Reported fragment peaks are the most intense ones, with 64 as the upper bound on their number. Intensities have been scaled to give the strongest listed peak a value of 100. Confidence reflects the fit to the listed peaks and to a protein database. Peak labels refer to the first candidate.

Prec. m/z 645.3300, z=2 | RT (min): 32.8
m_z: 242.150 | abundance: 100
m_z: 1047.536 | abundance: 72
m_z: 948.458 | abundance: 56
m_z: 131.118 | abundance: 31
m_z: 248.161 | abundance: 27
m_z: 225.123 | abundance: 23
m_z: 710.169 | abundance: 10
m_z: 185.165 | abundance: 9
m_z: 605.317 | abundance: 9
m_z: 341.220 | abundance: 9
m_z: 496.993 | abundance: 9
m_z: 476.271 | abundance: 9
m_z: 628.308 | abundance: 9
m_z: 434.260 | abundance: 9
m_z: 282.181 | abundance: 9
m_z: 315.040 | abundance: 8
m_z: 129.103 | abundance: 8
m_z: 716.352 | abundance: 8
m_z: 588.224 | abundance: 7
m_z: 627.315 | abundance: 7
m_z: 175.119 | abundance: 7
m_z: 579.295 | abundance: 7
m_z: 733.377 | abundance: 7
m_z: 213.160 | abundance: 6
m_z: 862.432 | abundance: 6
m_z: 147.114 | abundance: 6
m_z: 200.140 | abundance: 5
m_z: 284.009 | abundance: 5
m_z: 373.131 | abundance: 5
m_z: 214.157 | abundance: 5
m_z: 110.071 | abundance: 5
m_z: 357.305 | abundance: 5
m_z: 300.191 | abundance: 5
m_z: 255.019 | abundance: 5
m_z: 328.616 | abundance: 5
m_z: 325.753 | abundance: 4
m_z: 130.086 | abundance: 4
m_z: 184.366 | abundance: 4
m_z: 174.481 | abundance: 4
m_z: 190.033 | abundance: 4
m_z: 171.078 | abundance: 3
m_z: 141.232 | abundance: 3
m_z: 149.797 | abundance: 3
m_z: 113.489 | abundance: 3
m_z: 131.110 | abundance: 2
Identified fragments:
mz,ion
147.114,y1 +K
248.161,y2 +T
476.271,y4 +DI
605.317,y5 +E
733.377,y6 +Q
948.458,y8 +SQ
1047.536,y9 +V
242.150,b2 +LQ
341.220,b3 +V
129.103,y1-H2O
130.086,y1-NH3
716.352,y6-NH3
579.295,y10-H2O^2+
225.123,b2-NH3
214.157,a2
Proposed peptide: LQVSQQEDITK selected as M+1
Assignment confidence: 90%
Matched intensity: 64%
From protein: Inositol monophosphatase 1 (IMPA1, P29218)
Protein's organism: Homo sapiens
Neutral mass: 1288.645 Da (M+1 peak)
Stretches of unproven order: L1-Q2, S4-Q5, D8-I9

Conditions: The sample was taken from Homo sapiens. Peptides were produced with trypsin as the protease. The method of fragmentation was HCD.